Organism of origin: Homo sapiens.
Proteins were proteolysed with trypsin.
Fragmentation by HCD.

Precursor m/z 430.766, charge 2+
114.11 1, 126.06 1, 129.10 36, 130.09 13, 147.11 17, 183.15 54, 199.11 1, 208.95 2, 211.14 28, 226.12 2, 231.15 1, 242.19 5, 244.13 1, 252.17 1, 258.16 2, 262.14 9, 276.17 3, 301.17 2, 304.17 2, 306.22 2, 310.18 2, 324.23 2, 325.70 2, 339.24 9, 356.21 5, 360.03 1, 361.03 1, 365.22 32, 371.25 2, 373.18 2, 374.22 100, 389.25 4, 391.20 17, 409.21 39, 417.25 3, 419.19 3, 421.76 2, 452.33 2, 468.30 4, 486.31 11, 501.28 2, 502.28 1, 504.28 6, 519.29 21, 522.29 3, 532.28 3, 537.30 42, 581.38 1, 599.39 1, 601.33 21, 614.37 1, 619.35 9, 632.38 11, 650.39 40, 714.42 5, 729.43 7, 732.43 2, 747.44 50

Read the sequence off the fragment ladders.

For precursor m/z 430.766 and charge 2+: neutral mass 859.517 Da.

In the y series, reading runs from the C-terminus and begins at water plus a proton (19.018):
y1 147.11: +128.09 = K
y2 262.14: +115.03 = D
y3 409.21: +147.07 = F
y4 537.30: +128.09 = K
y5 650.39: +113.09 = L/I
y6 747.44: +97.05 = P
Delta (MH+ - last y): 113.08 = L/I

Series: b; read from: N-terminus; start: a proton (1.007):
b2 211.14: +210.13 = a gap that fits L/I + P (order open)
b3 324.23: +113.09 = L/I
b4 452.33: +128.10 = K
b5 599.39: +147.06 = F
b6 714.42: +115.03 = D
Whole peptide (MH+, less water) minus the last b ion: 128.09 = K

The spectrum matches LPIKFDK, whose calculated mass is 859.517 Da. These steps cannot tell L from I.

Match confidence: firm, 99%
Ions assigned: {"y6^2": 374.22, "a2": 183.15, "y6": 747.44, "y4": 537.30, "y5": 650.39, "y3": 409.21, "y1-H2O": 129.10, "y6-H2O^2": 365.22, "b2": 211.14, "internal-PIKFD": 601.33, "y4-H2O": 519.29, "y1": 147.11, "y3-H2O": 391.20, "y1-NH3": 130.09, "y5-H2O": 632.38, "internal-PIKF": 486.31, "internal-PIK": 339.24, "y2": 262.14, "y6-H2O": 729.43, "internal-IKFD": 504.28, "internal-IK": 242.19, "b6": 714.42, "internal-IKF": 389.25, "internal-KF": 276.17, "y5^2": 325.70, "b3-H2O": 306.22, "precursor-H2O^2": 421.76, "b3": 324.23, "b4": 452.33, "y2-H2O": 244.13, "b5": 599.39, "b5-H2O": 581.38}